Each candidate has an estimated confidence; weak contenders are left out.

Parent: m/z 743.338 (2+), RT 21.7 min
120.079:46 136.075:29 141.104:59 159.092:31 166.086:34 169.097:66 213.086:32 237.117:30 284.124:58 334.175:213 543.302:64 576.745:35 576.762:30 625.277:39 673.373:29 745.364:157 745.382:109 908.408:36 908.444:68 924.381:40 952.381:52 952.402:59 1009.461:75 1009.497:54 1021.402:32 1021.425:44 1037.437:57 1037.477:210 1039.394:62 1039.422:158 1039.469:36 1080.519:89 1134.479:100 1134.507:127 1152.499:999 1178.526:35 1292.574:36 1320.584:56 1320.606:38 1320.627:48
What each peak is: [(120.079, "F immonium"), (136.075, "Y immonium"), (141.104, "internal PA-28"), (159.092, "W immonium"), (166.086, "y1"), (169.097, "internal PA"), (213.086, "internal DP"), (284.124, "internal DPA"), (334.175, "y3"), (543.302, "b4"), (576.745, "b9(2+)"), (625.277, "b10(2+)"), (745.364, "b6"), (1009.461, "a8"), (1037.477, "b8"), (1134.479, "b9-18"), (1152.499, "b9"), (1292.574, "a11"), (1320.584, "b11")]
Candidate: ISWRSDYEDPAF [99%]
Chemical formula: C68H92N16O22; Theoretical neutral mass: 1484.6572 Da; Matched intensity: 65%; Cleavages seen: 6 of 11; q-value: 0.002; Neutral mass: 1484.661 Da

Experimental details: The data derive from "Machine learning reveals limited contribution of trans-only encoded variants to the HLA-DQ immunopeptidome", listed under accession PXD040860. Sampled organism(s): Homo sapiens. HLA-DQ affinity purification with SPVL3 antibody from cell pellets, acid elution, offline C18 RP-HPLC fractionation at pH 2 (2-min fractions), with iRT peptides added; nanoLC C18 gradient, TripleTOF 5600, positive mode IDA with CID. A protease was not used on the sample before the peptides were measured. Mass spectrometer: TripleTOF 5600.